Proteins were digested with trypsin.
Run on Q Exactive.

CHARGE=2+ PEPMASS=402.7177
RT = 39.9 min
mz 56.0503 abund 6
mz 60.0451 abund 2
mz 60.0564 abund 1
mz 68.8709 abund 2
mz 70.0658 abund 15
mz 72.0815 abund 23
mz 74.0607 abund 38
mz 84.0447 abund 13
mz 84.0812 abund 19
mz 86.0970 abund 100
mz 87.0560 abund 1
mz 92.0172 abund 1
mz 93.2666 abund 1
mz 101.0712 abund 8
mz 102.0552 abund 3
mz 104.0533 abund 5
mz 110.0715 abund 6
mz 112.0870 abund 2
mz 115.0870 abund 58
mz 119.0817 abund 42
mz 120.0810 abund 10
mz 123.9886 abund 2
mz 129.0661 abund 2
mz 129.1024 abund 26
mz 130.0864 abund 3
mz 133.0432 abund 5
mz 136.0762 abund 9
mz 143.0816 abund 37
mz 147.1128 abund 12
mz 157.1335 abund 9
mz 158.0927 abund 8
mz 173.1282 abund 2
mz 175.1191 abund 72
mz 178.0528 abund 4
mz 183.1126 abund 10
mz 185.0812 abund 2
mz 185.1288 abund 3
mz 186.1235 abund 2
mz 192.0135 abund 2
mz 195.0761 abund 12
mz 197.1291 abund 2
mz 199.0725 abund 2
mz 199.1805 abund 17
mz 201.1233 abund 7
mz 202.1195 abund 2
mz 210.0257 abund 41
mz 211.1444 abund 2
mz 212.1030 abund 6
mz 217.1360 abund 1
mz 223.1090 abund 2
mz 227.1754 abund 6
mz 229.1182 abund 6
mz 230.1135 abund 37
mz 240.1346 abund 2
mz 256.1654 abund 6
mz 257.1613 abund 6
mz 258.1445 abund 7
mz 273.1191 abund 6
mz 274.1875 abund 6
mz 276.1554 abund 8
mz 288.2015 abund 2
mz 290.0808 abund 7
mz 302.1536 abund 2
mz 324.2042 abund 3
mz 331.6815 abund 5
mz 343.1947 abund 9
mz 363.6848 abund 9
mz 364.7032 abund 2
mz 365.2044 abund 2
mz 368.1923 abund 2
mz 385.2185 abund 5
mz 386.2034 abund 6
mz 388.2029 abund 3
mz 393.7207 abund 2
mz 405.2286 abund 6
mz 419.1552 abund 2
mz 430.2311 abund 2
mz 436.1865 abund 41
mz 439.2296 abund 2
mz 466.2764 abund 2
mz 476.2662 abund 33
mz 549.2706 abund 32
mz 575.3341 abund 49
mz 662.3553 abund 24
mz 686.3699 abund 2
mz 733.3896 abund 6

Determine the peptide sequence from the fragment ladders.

The precursor, m/z 402.7177 with charge state 2+, has neutral mass 803.421 Da.

y series, C-terminal end first, starting from the mass of water plus a proton (19.018):
y1 147.1128: +128.0950 = K
y2 276.1554: +129.0426 = E
y3 436.1865: +160.0311 = C(+57.02)
y4 549.2706: +113.0841 = L/I
y5 662.3553: +113.0847 = L/I
y6 733.3896: +71.0343 = A
End of the y ladder to MH+: 71.04 = A

From the N-terminus, the b series, with one proton (1.007) as its origin:
b2 143.0816: +142.0743 = a mass that would fit A + A
b3 256.1654: +113.0838 = L/I

The peptide comes out as AALIC[+57.0215]EK, calculated mass 803.421 Da. The steps do not tell L from I, so the letters chosen there are not shown by the ladders.

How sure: 99%
Fragment annotation:
y1: 147.1128
y2: 276.1554
y3: 436.1865
y4: 549.2706
y5: 662.3553
y5++: 331.6815
y6: 733.3896
b2: 143.0816
b3: 256.1654
y1-H2O: 129.1024
y1-NH3: 130.0864
y2-H2O: 258.1445
y3-NH3: 419.1552
a2: 115.0870
E-H2O immonium: 84.0447
K-NH3 immonium: 84.0812
L/I immonium: 86.0970
E immonium: 102.0552
C(cam) immonium: 133.0432